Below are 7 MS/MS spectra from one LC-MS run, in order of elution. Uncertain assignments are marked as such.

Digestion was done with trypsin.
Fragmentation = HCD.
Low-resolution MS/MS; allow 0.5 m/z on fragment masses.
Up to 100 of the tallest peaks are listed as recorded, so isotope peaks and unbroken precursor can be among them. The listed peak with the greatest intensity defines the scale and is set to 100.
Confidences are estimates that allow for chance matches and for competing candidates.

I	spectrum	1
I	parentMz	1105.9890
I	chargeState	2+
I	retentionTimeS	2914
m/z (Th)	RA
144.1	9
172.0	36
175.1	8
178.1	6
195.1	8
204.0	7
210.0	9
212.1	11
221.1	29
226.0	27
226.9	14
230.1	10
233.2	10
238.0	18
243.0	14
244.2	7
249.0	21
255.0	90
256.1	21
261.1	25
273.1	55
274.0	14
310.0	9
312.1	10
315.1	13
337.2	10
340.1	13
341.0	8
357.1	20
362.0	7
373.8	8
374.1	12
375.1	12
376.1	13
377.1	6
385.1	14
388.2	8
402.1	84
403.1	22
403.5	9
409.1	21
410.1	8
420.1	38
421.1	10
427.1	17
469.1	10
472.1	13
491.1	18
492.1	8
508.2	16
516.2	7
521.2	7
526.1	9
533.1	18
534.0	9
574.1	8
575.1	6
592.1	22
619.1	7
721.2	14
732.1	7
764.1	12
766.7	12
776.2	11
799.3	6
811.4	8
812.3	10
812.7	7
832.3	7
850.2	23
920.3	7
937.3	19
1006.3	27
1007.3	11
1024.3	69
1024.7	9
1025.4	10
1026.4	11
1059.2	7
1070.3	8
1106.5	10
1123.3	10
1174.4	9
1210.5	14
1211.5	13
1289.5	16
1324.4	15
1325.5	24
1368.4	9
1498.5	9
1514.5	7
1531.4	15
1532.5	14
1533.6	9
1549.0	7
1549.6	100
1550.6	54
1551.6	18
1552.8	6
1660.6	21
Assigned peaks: {"261.1": "y2", "376.1": "y3", "491.1": "y4", "592.1": "y5", "721.2": "y6", "850.2": "y7", "937.3": "y8", "1024.3": "y9", "1123.3": "y10", "1210.5": "y11", "1324.4": "y12", "1549.6": "y14", "172.0": "b1", "273.1": "b2", "420.1": "b3", "533.1": "b4", "243.0": "y2-H2O", "832.3": "y7-H2O", "920.3": "y8-NH3", "1006.3": "y9-H2O", "1660.6": "y15-H2O", "255.0": "b2-H2O", "402.1": "b3-H2O", "516.2": "b4-NH3", "1070.3": "b9-H2O", "144.1": "a1", "421.1": "b3 isotope", "1211.5": "y11 isotope", "1550.6": "y14 isotope"}
Suggested sequence: [+43.0058]-QTFLEPQNSVSSEETDDNK
Estimated confidence: 90%
Other contenders: none
Modified residues: carbamylation on the N-terminus
Molecular formula: C90H139N25O40
Mass error: +1.1 ppm
Bond coverage: 16 of 18
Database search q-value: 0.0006

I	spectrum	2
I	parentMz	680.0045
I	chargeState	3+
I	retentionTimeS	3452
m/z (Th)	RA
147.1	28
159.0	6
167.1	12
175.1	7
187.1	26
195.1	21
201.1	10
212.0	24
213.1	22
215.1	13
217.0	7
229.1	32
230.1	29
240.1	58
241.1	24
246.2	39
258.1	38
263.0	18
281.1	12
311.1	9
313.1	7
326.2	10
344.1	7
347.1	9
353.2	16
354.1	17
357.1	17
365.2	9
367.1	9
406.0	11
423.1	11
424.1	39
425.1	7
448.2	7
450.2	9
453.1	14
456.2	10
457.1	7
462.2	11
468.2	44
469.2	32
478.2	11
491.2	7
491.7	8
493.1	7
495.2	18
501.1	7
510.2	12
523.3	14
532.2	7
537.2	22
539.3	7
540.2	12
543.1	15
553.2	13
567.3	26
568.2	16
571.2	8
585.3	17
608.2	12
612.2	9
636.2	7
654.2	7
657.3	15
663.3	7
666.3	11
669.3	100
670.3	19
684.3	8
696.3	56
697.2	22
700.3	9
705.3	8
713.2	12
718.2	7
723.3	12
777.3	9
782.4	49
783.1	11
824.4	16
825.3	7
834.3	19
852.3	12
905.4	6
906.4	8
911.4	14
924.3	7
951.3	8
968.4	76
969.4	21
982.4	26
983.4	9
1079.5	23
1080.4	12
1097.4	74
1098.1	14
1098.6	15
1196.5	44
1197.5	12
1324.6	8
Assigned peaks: {"147.1": "y1", "246.2": "y2", "612.2": "y6", "669.3": "y7", "782.4": "y8", "911.4": "y9", "456.2": "y9++", "968.4": "y10", "1097.4": "y11", "1196.5": "y12", "1324.6": "y13", "663.3": "y13++", "834.3": "y16++", "258.1": "b2", "585.3": "b5", "229.1": "y2-NH3", "326.2": "y3-NH3", "1079.5": "y11-H2O", "240.1": "b2-H2O", "353.2": "b3-H2O", "354.1": "b3-NH3", "468.2": "b4-H2O", "696.3": "b6-H2O", "824.4": "b7-H2O", "670.3": "y7 isotope", "969.4": "y10 isotope", "1080.4": "y11-H2O isotope", "1197.5": "y12 isotope"}
Suggested sequence: QELDVEKVEGELGDGPD[-18.0106]VK
Estimated confidence: 55%
Other contenders: QELDVEKVEGELGD[-18.0106]GPDVK (30%)
The fragments leave the site open.

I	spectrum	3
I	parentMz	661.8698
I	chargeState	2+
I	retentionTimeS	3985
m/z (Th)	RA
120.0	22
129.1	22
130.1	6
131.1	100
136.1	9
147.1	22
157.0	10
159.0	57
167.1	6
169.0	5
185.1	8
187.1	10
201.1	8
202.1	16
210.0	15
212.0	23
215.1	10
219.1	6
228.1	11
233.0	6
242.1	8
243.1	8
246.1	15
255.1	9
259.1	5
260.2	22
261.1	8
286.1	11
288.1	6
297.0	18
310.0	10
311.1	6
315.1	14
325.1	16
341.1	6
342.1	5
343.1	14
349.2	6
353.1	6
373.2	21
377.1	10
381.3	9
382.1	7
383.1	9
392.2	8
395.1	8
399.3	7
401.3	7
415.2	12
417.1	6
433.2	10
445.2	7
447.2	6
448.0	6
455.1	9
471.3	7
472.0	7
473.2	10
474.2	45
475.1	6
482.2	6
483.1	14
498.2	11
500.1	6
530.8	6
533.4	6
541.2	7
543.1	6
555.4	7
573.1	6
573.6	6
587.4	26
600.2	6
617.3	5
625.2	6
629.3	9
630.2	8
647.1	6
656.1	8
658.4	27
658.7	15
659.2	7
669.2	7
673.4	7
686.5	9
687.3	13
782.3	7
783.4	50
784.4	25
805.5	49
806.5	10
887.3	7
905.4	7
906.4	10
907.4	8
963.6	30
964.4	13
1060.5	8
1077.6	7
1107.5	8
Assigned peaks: {"147.1": "y1", "260.2": "y2", "373.2": "y3", "474.2": "y4", "587.4": "y5", "658.4": "y6", "805.5": "y7", "906.4": "y8", "963.6": "y9", "1077.6": "y10", "159.0": "b2", "246.1": "b3", "417.1": "b5", "129.1": "y1-H2O", "242.1": "y2-H2O", "243.1": "y2-NH3", "1060.5": "y10-NH3", "228.1": "b3-H2O", "343.1": "b4-NH3", "500.1": "b6-H2O", "131.1": "a2", "120.0": "immonium F", "475.1": "y4 isotope", "806.5": "y7 isotope", "964.4": "y9 isotope"}
Suggested sequence: SASNGTFALTLLK
Estimated confidence: 99%
Other contenders: none
Modified residues: none
Molecular formula: C59H99N15O19
Mass error: +0.7 ppm
Bond coverage: 11 of 12
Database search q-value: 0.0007

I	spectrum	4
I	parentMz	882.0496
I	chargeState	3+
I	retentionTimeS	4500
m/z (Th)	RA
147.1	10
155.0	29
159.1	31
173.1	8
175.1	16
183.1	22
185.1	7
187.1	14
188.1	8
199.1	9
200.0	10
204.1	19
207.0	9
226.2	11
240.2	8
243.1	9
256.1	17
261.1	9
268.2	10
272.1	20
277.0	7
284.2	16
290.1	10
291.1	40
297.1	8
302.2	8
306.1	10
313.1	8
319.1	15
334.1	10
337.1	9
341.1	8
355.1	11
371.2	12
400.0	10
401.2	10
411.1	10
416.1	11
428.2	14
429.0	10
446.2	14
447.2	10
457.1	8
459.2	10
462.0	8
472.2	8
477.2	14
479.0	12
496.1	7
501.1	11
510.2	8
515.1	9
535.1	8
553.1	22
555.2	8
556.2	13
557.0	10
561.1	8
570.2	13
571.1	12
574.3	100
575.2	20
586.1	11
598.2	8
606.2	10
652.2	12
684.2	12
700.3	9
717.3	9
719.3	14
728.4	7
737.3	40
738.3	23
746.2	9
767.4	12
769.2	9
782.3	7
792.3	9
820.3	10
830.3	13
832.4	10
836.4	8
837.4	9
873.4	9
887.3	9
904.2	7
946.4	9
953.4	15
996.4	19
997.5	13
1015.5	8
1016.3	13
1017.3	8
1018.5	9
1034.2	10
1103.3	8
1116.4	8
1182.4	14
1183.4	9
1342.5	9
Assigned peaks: {"147.1": "y1", "204.1": "y2", "291.1": "y3", "477.2": "y4", "574.3": "y5", "737.3": "y6", "836.4": "y7", "996.4": "y8", "1182.4": "y9", "1342.5": "y10", "728.4": "y11++", "606.2": "b5", "904.2": "b15++", "187.1": "y2-NH3", "459.2": "y4-H2O", "556.2": "y5-H2O", "272.1": "b2-NH3", "830.3": "b7-H2O", "1016.3": "b9-H2O", "261.1": "a2", "820.3": "a7", "159.1": "immonium W", "575.2": "y5 isotope", "738.3": "y6 isotope", "997.5": "y8 isotope", "1183.4": "y9 isotope"}
Suggested sequence: QC[+57.0215]ETSLEGEPGLC[+57.0215]WC[+57.0215]VYPWSGK isolated at M+1
Estimated confidence: 99%
Other contenders: none
Modified residues: carbamidomethylation on C2, carbamidomethylation on C13 and carbamidomethylation on C15
Molecular formula: C115H167N29O37S3
Bond coverage: 12 of 21
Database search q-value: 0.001

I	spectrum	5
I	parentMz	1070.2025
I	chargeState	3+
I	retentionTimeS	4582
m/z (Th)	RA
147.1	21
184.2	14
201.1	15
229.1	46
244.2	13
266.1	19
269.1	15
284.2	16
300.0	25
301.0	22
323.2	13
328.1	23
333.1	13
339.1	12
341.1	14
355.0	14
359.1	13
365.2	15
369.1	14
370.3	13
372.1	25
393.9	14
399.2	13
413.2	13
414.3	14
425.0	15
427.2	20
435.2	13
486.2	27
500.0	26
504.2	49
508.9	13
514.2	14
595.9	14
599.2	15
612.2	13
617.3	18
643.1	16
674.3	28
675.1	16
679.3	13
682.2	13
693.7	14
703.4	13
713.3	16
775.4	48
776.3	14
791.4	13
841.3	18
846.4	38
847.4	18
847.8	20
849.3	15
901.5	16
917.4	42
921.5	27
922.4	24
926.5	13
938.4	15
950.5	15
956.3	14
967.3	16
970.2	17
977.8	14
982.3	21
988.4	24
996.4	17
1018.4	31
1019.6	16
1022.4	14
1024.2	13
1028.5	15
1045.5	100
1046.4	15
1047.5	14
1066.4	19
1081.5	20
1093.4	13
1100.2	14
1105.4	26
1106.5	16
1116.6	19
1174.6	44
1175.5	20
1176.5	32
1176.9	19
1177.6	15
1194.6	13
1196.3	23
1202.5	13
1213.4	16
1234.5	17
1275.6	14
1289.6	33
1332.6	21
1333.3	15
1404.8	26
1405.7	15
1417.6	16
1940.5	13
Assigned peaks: {"147.1": "y1", "504.2": "y4", "617.3": "y5", "674.3": "y6", "775.4": "y7", "846.4": "y8", "917.4": "y9", "988.4": "y10", "1045.5": "y11", "1174.6": "y12", "1275.6": "y13", "1332.6": "y14", "1116.6": "y23++", "1234.5": "y25++", "229.1": "b2", "328.1": "b3", "427.2": "b4", "514.2": "b5", "1105.4": "b11", "1176.5": "b12", "1289.6": "b13", "1404.8": "b14", "967.3": "b19++", "1018.4": "b20++", "599.2": "y5-H2O", "1028.5": "y11-NH3", "201.1": "a2", "399.2": "a4", "486.2": "a5 or y4-H2O", "776.3": "y7 isotope", "847.4": "y8 isotope", "1046.4": "y11 isotope", "1106.5": "b11 isotope", "1175.5": "y12 isotope", "1405.7": "b14 isotope"}
Suggested sequence: DLVVSQVVHGAALDVDEEGTEGAAATGIS[+27.9949]IEK
Estimated confidence: 85%
Other contenders: none
Modified residues: formylation on S29
Molecular formula: C136H222N36O53
Mass error: +2.3 ppm
Bond coverage: 22 of 31
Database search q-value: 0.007

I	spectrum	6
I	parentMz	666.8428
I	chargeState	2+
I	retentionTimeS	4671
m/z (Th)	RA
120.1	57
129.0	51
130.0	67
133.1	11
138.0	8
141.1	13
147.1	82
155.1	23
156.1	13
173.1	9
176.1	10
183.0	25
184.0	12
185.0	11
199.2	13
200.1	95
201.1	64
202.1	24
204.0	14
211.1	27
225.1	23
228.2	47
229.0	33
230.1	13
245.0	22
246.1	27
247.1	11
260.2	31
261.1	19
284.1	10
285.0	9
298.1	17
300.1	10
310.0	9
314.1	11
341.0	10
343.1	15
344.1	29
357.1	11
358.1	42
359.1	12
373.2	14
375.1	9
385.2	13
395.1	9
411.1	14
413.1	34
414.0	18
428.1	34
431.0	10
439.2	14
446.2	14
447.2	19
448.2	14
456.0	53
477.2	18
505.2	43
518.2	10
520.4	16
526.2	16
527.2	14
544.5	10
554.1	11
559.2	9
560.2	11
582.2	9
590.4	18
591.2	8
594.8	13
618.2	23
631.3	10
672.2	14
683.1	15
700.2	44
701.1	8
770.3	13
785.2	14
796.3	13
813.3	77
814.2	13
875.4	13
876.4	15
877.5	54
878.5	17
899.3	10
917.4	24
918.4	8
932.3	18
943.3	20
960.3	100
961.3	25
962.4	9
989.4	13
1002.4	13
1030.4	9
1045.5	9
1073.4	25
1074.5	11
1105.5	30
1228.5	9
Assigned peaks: {"147.1": "y1", "260.2": "y2", "373.2": "y3", "520.4": "y4", "877.5": "y7", "204.0": "b1", "456.0": "b3", "700.2": "b5", "813.3": "b6", "960.3": "b7", "1073.4": "b8", "129.0": "y1-H2O", "130.0": "y1-NH3", "176.1": "a1", "428.1": "a3", "120.1": "immonium F", "701.1": "b5 isotope", "814.2": "b6 isotope", "878.5": "y7 isotope", "961.3": "b7 isotope", "1074.5": "b8 isotope"}
Suggested sequence: [+43.0058]-C[+57.0215]DHPFLFLIK
Estimated confidence: 90%
Other contenders: none
Modified residues: carbamylation on the N-terminus and carbamidomethylation on C1
Molecular formula: C63H93N15O15S
Mass error: +1.1 ppm
Bond coverage: 7 of 9
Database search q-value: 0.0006

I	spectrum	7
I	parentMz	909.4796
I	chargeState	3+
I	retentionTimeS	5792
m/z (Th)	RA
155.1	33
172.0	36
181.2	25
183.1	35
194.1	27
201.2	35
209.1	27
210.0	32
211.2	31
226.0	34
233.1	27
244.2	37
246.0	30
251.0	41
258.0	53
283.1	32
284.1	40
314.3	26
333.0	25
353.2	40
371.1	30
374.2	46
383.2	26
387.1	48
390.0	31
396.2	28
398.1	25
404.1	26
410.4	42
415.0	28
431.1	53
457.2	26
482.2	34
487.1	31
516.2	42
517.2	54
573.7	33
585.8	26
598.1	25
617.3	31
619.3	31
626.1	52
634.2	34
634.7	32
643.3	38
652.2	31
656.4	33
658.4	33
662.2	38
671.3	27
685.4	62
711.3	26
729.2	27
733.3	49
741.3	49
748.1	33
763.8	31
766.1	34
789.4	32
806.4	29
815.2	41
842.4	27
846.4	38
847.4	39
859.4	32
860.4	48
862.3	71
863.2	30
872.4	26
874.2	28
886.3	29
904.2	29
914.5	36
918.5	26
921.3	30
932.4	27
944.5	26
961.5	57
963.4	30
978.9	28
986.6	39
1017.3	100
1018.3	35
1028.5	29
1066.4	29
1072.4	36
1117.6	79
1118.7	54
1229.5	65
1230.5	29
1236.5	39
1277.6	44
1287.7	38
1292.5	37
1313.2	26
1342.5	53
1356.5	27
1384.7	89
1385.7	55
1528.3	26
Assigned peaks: {"387.1": "y3", "194.1": "y3++", "662.2": "y5", "733.3": "y6", "862.3": "y7", "961.5": "y8", "1117.6": "y10", "1230.5": "y11", "1287.7": "y12", "1384.7": "y13", "1017.3": "b8", "1229.5": "b10", "1342.5": "b11", "886.3": "b7-H2O", "711.3": "b12-H2O++", "863.2": "y7 isotope", "1018.3": "b8 isotope", "1118.7": "y10 isotope", "1385.7": "y13 isotope"}
Suggested sequence: LEETYHMLLVLPGLGVVEAFQPDR
Estimated confidence: 99%
Other contenders: none
Modified residues: none
Molecular formula: C125H196N30O36S
Mass error: +0.8 ppm
Bond coverage: 11 of 23
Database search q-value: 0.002